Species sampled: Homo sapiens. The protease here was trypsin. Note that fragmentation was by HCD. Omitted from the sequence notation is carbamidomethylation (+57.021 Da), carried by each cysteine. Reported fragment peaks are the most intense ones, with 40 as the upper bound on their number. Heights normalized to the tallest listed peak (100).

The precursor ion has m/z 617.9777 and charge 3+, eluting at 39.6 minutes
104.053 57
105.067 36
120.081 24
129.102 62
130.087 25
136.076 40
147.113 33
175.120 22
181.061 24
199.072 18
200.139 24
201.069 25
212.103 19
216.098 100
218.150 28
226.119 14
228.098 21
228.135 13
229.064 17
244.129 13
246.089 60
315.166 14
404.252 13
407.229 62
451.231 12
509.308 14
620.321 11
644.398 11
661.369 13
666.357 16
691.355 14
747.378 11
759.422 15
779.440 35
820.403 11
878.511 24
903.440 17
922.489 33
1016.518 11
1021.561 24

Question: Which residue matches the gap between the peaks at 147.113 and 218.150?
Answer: A residue mass of 71.037, that of alanine (A), matches the observed gap of 71.037.

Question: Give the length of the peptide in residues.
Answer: It contains 17 residues.

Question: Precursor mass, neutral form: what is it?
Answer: M = (m/z − 1.00728) × 3 = 1850.911 Da.

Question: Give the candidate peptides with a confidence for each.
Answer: MNIGLDKLM[Oxidation]EASESVAK (prob. 99%)

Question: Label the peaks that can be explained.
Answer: 147.11 = y1, 218.15 = y2, 404.25 = y4, 620.32 = y6, 691.36 = y7, 820.40 = y8, 747.38 = y14(2+), 246.09 = b2, 129.10 = y1-H2O, 130.09 = y1-NH3, 200.14 = y2-H2O, 903.44 = y9-CH4SO, 1016.52 = y10-CH4SO, 229.06 = b2-NH3, 104.05 = imm M
Another precursor seems to contribute: SQVYDLEAALK, 2+, precursor 618.83. Ions: 216.10 = b2, 315.17 = b3, 644.40 = y6, 759.42 = y7, 922.49 = y8, 1021.56 = y9